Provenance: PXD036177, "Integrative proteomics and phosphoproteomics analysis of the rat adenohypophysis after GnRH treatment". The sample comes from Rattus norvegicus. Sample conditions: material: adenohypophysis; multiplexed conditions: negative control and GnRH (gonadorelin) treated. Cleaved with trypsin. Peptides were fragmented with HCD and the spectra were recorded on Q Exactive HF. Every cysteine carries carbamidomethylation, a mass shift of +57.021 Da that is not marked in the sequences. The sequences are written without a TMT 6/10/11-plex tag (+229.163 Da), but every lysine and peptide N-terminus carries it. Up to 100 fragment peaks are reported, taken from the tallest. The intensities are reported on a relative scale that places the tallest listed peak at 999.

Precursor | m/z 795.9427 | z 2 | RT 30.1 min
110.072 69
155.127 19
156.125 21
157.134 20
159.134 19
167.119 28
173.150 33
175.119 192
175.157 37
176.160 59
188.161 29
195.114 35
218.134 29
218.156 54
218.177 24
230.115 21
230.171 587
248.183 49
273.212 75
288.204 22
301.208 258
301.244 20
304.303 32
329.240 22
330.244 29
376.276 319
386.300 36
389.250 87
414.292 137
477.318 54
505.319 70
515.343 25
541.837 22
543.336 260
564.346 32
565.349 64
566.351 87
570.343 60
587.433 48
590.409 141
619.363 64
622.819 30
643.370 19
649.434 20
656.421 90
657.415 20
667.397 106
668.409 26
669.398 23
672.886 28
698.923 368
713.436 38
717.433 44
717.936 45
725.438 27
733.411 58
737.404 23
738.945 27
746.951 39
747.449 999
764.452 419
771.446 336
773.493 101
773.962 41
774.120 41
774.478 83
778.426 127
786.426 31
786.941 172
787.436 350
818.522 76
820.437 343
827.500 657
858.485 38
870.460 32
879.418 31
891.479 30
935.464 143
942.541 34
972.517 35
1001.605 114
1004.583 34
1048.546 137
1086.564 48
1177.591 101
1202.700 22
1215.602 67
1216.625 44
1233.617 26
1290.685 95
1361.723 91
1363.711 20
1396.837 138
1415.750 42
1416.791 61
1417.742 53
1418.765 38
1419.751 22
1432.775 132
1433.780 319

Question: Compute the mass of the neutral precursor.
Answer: It is 1589.871 Da, since (m/z − 1.00728) × 2 gives that value.

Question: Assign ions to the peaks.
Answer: intact tag at 230.171, p-17^2 at 787.436, y5 at 820.437, b5 at 771.446, y1 at 376.276, b3 at 543.336, b1 at 301.208, p-18^2 at 786.941, y6 at 935.464, b2 at 414.292, y7 at 1048.546, y8 at 1177.591, y9 at 1290.685, b4 at 656.421, a1 at 273.212, y2 at 505.319, b9 at 1215.602, y3 at 619.363, y4 at 733.411, b8 at 1086.564, b6 at 858.485, a2 at 386.300, b7 at 972.517, a3 at 515.343

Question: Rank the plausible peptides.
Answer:
  ALELDSNNEK - 99%

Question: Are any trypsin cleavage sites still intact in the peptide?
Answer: No site was missed.

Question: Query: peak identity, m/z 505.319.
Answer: For m/z 505.319, the assignment is y2: the last 2 residues (EK), charge 1+.

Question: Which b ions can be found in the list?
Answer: b1, b2, b3, b4, b5, b6, b7, b8 and b9.